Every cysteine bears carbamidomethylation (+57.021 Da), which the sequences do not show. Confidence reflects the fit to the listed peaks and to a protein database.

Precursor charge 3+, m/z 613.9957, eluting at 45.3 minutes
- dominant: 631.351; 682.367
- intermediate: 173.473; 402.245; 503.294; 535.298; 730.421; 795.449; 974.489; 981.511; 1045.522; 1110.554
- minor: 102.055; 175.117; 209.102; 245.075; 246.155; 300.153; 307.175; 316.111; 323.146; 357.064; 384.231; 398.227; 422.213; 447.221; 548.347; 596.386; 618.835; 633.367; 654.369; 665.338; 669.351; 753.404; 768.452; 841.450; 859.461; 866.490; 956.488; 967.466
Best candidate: AHNVLFIADEVQTGVAR
How sure: 99%
PTMs: none; Calculated mass: 1838.9639 Da; Mass error: +0.7 ppm; Matched intensity: 91%; Bonds covered: 14 of 16; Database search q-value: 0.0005; Protein's organism: Schizosaccharomyces japonicus; Order taken from the database: A1-H2, G14-V15
Peak identities: y1 (175.117); y2 (246.155); y4 (402.245); y5 (503.294); y6 (631.351); y7 (730.421); y8 (859.461); y9 (974.489); y10 (1045.522); b2 (209.102); b3 (323.146); b4 (422.213); b5 (535.298); b6 (682.367); b7 (795.449); b7²⁺ (398.227); b8 (866.490); b9 (981.511); b10 (1110.554); b12²⁺ (669.351); y6-H2O²⁺ (307.175); y8-H2O (841.450); y9-H2O (956.488); b6-NH3 (665.338); a6 (654.369); int DE (245.075); int IAD (300.153); int ADE (316.111); int FIAD (447.221); E immonium (102.055)

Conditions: Species: Schizosaccharomyces japonicus. Conditions of this sample: material: vegetative cells; genotype: parental strain (untagged); treatment: no bait (parental control); extract: streptavidin enrichment of biotinylated proteins. Digestion was done with trypsin. Run on Orbitrap Fusion, fragmented with HCD.